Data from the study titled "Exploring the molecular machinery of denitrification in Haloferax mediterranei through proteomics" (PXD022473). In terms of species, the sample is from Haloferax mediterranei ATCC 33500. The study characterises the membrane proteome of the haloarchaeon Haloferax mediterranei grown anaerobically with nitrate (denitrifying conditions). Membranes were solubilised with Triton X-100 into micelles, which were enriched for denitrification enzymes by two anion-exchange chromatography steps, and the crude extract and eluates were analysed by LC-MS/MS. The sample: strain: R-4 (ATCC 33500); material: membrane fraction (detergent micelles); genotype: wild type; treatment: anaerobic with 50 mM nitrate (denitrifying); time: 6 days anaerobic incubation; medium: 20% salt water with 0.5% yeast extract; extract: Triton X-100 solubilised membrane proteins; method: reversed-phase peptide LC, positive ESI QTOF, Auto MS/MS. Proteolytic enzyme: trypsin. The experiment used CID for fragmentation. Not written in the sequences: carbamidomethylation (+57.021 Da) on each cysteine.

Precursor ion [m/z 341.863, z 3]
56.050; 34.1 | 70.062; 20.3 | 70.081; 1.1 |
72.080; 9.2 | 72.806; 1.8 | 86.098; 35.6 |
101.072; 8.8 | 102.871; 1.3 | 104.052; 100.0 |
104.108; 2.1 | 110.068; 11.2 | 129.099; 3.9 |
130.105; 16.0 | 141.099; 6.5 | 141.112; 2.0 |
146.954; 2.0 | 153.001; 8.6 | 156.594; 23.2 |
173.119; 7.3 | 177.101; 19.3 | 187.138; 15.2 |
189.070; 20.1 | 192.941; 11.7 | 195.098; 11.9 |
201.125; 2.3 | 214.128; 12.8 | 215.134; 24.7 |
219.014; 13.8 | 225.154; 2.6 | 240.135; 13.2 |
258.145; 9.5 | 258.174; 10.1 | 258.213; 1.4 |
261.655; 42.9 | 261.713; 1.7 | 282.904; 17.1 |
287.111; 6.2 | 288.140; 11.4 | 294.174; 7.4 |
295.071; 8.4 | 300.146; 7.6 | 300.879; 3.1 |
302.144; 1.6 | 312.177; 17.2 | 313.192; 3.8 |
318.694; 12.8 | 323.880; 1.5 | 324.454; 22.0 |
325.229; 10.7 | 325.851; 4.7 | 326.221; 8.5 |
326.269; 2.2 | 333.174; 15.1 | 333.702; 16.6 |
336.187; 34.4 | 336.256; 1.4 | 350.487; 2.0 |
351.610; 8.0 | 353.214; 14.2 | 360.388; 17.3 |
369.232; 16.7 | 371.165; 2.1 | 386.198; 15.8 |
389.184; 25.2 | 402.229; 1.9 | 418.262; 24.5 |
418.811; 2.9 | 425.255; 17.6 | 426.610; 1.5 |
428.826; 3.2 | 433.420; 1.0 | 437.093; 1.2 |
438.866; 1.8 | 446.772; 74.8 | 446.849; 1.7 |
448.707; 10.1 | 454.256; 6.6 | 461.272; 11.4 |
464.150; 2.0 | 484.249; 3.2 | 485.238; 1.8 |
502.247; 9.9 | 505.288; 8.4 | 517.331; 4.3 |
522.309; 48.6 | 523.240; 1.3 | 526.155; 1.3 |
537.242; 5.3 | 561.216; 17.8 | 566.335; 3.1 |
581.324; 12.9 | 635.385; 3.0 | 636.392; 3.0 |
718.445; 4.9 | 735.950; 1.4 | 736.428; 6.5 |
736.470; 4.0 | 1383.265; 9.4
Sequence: MGVTLPIHR (prob. 99%)
Share of listed intensity explained: 44%
Bond coverage: 7 of 8
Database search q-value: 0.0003
Observed mass: 1022.567 Da
Order not shown by the fragments: H8-R9
Peak annotations: 312.177 = y2 | 156.594 = y2²⁺ | 425.255 = y3 | 522.309 = y4 | 418.262 = y7²⁺ | 446.772 = y8²⁺ | 189.070 = b2 | 288.140 = b3 | 389.184 = b4 | 505.288 = y4-NH3 | 718.445 = y6-H2O | 484.249 = b5-H2O | 336.187 = precursor-NH3³⁺ | 201.125 = internal-VT | 240.135 = internal-GVT-H2O | 258.145 = internal-GVT | 70.062 = Imm-P | 72.080 = Imm-V | 86.098 = Imm-L/I | 104.052 = Imm-M